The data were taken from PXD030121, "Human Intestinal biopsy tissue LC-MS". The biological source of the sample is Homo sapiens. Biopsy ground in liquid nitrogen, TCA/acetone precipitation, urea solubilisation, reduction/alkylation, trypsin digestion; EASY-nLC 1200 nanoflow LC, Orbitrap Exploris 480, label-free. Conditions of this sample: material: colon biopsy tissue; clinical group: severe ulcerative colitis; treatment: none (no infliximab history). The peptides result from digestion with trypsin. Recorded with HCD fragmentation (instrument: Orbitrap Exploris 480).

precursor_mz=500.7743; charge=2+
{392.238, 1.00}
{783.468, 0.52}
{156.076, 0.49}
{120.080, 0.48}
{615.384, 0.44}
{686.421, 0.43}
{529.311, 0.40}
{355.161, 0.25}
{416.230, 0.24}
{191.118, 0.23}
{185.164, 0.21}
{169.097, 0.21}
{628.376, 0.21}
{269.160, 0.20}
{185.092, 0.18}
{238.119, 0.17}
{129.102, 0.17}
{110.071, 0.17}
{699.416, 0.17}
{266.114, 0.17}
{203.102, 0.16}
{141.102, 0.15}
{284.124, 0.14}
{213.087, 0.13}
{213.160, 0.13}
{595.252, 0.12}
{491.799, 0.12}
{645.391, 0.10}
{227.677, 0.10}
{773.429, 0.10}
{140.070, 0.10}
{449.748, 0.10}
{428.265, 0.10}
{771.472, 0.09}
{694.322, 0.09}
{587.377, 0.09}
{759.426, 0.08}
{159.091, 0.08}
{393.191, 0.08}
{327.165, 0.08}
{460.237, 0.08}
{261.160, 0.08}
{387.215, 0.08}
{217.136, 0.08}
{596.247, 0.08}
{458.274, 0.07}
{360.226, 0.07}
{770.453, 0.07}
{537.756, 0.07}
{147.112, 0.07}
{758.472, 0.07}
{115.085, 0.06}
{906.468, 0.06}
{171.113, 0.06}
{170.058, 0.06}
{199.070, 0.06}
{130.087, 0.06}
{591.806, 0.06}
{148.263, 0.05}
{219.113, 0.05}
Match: ETAAVIFLH
ID confidence: 99%
Next best: -
Mods: none
Elemental formula: C47H73N11O13
Error: -4.9 ppm
Share of listed intensity explained: 32%
Bonds covered: 7 of 8
Protein match: Acyl-protein thioesterase 2 (LYPLA2, O95372)
Taxon: Homo sapiens
Measured neutral mass: 999.534 Da
Specificity: one end was not made by the enzyme
Order not shown by the fragments: E1-T2
Assigned peaks: {"imm H": 110.07, "imm F": 120.08, "y1": 156.08, "a2": 203.10, "b2-H2O": 213.09, "y2": 269.16, "b3-H2O": 284.12, "b4-H2O": 355.16, "int VIF": 360.23, "y3": 416.23, "y4": 529.31, "y5": 628.38, "y6": 699.42, "y7": 770.45}